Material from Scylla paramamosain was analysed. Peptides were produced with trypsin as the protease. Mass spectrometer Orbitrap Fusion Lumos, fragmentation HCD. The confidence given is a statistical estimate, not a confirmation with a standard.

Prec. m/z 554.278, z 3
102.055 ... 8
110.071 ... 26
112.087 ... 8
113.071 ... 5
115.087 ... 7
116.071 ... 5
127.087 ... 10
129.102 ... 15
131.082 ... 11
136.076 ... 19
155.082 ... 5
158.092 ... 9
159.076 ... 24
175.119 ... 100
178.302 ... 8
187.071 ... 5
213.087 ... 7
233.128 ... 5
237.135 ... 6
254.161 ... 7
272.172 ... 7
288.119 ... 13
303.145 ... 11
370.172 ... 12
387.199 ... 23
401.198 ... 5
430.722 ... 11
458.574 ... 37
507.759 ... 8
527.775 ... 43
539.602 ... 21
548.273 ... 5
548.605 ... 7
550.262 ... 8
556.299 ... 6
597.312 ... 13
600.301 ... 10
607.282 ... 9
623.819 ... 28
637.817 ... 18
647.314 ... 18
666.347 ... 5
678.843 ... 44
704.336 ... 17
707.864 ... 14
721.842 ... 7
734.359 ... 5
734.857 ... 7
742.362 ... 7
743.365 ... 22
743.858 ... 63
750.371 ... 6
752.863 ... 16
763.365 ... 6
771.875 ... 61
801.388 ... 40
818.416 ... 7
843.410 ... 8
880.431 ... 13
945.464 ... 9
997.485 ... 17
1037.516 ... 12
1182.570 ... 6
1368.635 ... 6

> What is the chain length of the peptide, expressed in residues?
14 amino acid residues.

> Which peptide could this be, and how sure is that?
TGEYRPRPGPYPDR
Probability: 99%

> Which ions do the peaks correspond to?
175.119 -> y1 +R; 387.199 -> y3 +PD; 550.262 -> y4 +Y; 647.314 -> y5 +P; 801.388 -> y7 +PG; 401.198 -> y7++; 527.775 -> y9++ +PR; 458.574 -> y11+++ +YR; 159.076 -> b2 +TG; 288.119 -> b3 +E; 607.282 -> b5 +YR; 704.336 -> b6 +P; 430.722 -> b7++ +R; 507.759 -> b9++ +PG; 637.817 -> b11++ +PY; 743.858 -> b13++ +PD; 158.092 -> y1-NH3; 370.172 -> y3-NH3; 1037.516 -> y9-NH3; 597.312 -> y10-NH3++; 678.843 -> y11-NH3++; 743.365 -> y12-NH3++; 771.875 -> y13-NH3++; 843.410 -> b7-NH3; 997.485 -> b9-NH3; 734.857 -> b13-H2O++; 131.082 -> a2; 548.273 -> parent-H2O+++; 548.605 -> parent-NH3+++; 127.087 -> int PG-CO; 155.082 -> int PG; 187.071 -> int GE; 213.087 -> int PD; 254.161 -> int RP; 102.055 -> imm(E); 112.087 -> imm(R-NH3); 136.076 -> imm(Y)